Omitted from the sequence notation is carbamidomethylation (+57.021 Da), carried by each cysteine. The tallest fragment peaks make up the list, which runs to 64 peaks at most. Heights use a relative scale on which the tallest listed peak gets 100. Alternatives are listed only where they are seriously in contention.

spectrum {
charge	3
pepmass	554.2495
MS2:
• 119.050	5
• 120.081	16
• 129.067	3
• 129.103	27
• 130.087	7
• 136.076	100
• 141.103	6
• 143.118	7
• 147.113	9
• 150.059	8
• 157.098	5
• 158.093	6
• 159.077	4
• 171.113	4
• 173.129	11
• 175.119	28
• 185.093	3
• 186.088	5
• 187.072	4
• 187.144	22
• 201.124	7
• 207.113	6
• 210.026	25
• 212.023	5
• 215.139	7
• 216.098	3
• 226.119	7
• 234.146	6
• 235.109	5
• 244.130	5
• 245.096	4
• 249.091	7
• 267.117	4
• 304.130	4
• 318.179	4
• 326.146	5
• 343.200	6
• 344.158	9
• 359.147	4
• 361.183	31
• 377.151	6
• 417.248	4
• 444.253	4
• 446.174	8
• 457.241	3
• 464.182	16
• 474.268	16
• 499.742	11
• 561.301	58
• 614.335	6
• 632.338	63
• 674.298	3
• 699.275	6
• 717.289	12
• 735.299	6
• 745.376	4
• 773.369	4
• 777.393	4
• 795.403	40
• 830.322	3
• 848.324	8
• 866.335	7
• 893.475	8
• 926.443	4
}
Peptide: M[Oxidation]TQSPSSMYASLGER
Probability: 0.99
Molecular formula: C67H109N19O26S2
Monoisotopic mass: 1659.7233 Da
Bonds covered: 10 of 14
Residues the ladder does not order: M1-T2, P5-S7, G13-E14
Marked peaks: 136.076 -> imm. Y, 143.118 -> int LG-CO, 158.093 -> y1-NH3, 159.077 -> int AS, 171.113 -> int LG, 173.129 -> int SL-CO, 175.119 -> y1, 185.093 -> b2-CH4SO, 187.072 -> int GE, 201.124 -> int SL, 207.113 -> int YA-CO, 216.098 -> int QS, 235.109 -> int YA, 249.091 -> b2, 344.158 -> y3-NH3, 361.183 -> y3, 377.151 -> b3, 446.174 -> b4-H2O, 457.241 -> y4-NH3, 464.182 -> b4, 474.268 -> y4, 561.301 -> y5, 632.338 -> y6, 717.289 -> b7-H2O, 735.299 -> b7, 777.393 -> y7-H2O, 795.403 -> y7, 848.324 -> b8-H2O, 866.335 -> b8, 926.443 -> y8

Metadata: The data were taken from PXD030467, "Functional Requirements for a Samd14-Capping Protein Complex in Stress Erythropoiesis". Sample details: organism: Mus musculus; material: G1E-ΔEnh cells, anti-HA pulldown. Acquisition instrument: Q Exactive.